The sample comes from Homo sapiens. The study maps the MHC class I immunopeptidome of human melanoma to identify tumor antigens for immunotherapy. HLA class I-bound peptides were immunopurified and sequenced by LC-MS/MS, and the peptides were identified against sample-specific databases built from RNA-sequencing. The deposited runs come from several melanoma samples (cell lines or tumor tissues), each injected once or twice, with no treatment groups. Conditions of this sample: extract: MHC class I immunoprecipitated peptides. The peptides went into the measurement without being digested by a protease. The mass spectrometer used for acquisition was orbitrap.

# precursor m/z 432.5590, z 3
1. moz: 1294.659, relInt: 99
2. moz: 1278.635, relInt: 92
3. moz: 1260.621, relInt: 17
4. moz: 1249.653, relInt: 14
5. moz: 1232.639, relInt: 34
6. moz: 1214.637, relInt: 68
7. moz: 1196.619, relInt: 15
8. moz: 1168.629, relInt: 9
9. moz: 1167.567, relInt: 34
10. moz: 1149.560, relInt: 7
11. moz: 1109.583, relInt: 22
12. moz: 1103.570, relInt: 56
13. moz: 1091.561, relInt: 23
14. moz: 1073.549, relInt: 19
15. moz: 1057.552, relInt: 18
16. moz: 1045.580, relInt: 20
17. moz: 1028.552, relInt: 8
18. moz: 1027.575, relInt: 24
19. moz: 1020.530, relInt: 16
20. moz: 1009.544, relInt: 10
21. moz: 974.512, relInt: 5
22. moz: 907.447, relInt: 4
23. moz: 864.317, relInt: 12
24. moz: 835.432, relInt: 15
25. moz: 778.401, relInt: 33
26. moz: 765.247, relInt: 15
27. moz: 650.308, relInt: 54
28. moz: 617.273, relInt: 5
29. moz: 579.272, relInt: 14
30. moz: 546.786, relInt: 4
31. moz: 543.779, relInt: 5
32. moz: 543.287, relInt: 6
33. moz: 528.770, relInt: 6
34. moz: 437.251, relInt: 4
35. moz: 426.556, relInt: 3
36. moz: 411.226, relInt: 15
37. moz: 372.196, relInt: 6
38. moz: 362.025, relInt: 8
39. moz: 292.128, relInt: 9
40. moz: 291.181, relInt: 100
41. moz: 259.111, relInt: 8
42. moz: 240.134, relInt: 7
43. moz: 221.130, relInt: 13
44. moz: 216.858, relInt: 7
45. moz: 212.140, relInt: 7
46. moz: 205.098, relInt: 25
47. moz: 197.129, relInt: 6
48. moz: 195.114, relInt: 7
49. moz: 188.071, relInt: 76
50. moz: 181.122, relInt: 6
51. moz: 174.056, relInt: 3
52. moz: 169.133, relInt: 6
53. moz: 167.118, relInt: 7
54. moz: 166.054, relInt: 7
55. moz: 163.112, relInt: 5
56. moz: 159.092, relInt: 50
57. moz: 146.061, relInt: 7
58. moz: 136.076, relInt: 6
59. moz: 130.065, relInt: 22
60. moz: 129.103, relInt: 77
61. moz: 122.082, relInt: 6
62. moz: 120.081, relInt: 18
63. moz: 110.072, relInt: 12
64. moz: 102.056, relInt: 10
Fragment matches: 205.098 -> y1 +W; 292.128 -> y2 +S; 579.272 -> y4 +RM; 650.308 -> y5 +A; 778.401 -> y6 +K; 907.447 -> y7 +E; 1020.530 -> y8 +L; 1167.567 -> y9 +M(ox); 195.114 -> b3^2 +KM(ox)L; 437.251 -> b7^2; 1091.561 -> b9 +MS; 1103.570 -> y9-CH4SO; 1149.560 -> y9-H2O; 212.140 -> b2-CH4SO; 259.111 -> b2-NH3; 372.196 -> b3-NH3; 1027.575 -> b9-CH4SO; 1073.549 -> b9-H2O; 411.226 -> precursor-CH4SO^3; 426.556 -> precursor-H2O^3; 102.056 -> imm E; 159.092 -> imm W
First choice: KM(ox)LEKARMSW
Posterior probability: 99%
Elemental formula: C56H94N16O15S2
Precursor error: +2.0 ppm
Explained intensity: 32%
Bond coverage: 9 of 9
Protein match: Lymphoid-specific helicase (HELLS, Q9NRZ9)
Residues: 47-56
Organism: Homo sapiens
Stretches of unproven order: none